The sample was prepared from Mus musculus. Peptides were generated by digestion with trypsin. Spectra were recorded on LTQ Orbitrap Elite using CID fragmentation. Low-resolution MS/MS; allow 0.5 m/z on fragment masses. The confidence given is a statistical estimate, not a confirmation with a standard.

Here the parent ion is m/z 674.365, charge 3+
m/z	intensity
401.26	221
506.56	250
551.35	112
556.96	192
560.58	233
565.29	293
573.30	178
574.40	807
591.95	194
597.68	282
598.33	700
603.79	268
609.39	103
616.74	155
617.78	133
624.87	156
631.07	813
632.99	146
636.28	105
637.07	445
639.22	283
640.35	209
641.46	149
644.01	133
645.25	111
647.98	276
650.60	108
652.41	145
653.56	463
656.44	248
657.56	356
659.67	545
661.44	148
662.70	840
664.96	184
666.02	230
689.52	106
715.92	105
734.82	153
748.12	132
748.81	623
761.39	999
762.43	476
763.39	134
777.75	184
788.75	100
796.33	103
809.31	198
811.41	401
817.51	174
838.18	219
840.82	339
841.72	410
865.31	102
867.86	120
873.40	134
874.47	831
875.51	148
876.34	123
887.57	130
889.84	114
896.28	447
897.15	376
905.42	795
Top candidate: IVQK(cam)YGYTHLSTGDLLR - uncertain, 60%; (cam)-IVQKYGYTHLSTGDLLR - outside chance, 20%; anything else - outside chance, 20%
Precursor neutral mass: 2020.073 Da
Identified fragments (top candidate): {"401.26": "y3", "573.30": "y5", "761.39": "y7", "874.47": "y8", "506.56": "y9 2+", "556.96": "y10 2+", "748.81": "y13 2+", "840.82": "y14 2+", "905.42": "y15 2+", "637.07": "y16 3+", "689.52": "b5", "574.40": "b9 2+", "631.07": "b10 2+", "762.43": "y7 isotope", "875.51": "y8 isotope"}